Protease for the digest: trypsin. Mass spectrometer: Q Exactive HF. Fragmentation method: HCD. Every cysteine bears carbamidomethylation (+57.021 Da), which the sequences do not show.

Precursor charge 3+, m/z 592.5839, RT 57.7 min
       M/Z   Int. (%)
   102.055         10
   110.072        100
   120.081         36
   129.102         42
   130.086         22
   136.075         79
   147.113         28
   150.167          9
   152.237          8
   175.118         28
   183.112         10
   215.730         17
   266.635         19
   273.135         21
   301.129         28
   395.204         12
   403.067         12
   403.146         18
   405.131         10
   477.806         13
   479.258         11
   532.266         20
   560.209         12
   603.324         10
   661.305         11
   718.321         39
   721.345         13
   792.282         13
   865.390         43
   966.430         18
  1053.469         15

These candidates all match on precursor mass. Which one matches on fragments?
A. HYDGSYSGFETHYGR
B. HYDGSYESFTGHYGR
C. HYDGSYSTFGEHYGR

It's C: HYDGSYSTFGEHYGR.

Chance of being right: 99%
Labelled peaks:
y1 175.118
y3 395.204
y4 532.266
y4++ 266.635
y5 661.305
y6 718.321
y7 865.390
y8 966.430
y9 1053.469
b2 301.129
b5 560.209
b7-H2O 792.282
a2 273.135
imm(E) 102.055
imm(H) 110.072
imm(F) 120.081
imm(Y) 136.075